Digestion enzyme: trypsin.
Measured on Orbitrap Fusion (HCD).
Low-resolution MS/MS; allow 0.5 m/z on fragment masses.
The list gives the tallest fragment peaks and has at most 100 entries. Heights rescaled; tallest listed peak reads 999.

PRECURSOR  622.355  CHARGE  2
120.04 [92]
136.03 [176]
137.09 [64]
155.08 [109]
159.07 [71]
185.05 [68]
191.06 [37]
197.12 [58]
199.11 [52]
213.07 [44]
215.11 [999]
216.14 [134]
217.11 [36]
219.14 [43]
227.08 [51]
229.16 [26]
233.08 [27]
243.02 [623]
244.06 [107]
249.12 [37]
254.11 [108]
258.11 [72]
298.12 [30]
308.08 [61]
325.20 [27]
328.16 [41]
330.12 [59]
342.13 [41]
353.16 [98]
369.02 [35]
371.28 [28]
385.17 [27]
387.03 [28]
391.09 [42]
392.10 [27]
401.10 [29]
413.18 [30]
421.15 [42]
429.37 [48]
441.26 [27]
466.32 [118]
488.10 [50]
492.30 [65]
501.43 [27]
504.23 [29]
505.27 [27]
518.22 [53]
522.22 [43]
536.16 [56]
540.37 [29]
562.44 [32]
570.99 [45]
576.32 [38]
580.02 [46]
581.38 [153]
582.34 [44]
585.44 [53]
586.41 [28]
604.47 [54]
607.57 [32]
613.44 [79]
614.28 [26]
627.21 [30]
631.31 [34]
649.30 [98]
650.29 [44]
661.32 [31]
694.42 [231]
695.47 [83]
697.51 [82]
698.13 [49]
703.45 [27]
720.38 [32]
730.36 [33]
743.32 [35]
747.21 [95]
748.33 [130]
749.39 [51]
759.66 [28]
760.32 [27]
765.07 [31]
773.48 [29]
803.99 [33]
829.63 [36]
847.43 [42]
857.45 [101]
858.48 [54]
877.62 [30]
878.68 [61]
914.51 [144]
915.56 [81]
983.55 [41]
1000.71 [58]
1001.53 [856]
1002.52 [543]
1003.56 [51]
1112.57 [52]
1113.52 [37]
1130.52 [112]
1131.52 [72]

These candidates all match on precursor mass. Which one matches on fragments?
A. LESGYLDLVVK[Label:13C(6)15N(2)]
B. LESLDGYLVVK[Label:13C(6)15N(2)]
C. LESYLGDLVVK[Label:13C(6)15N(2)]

A (LESGYLDLVVK[Label:13C(6)15N(2)]).

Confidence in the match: confident
Peak assignments: 155.08 -> y1 | 254.11 -> y2 | 353.16 -> y3 | 466.32 -> y4 | 581.38 -> y5 | 694.42 -> y6 | 857.45 -> y7 | 914.51 -> y8 | 1001.53 -> y9 | 1130.52 -> y10 | 243.02 -> b2 | 330.12 -> b3 | 983.55 -> y9-H2O | 1112.57 -> y10-H2O | 760.32 -> b7-H2O | 215.11 -> a2 | 522.22 -> a5 | 136.03 -> imm. Y | 582.34 -> y5 13C | 695.47 -> y6 13C | 858.48 -> y7 13C | 915.56 -> y8 13C | 1002.52 -> y9 13C | 1131.52 -> y10 13C